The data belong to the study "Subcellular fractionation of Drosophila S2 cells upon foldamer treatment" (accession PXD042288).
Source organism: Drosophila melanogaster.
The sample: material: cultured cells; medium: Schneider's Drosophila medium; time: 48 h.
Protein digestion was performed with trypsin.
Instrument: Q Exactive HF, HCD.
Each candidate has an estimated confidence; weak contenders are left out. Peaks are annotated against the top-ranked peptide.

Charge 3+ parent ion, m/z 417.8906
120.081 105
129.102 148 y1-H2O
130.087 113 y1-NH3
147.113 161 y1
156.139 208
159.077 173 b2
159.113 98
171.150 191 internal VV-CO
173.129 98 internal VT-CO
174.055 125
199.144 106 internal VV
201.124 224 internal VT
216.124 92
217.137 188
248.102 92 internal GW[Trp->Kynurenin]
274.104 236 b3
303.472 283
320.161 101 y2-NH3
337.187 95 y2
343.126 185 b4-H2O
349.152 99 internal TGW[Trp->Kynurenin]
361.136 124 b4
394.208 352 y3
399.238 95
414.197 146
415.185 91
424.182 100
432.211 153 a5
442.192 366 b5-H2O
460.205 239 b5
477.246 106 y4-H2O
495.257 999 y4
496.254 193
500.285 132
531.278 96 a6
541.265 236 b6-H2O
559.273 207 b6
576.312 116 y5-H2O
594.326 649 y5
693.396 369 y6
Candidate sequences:
1) TGDSVVVVTGW[Trp->Kynurenin]K | 90%
PTMs: oxidation to kynurenine on W11
Molecular formula: C55H90N14O19
Theoretical neutral mass: 1250.6507 Da
Error: -0.6 ppm
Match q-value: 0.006
Protein match: Pyruvate kinase (Pyk, O62619)
Protein's organism: Drosophila melanogaster
Measured neutral mass: 1250.650 Da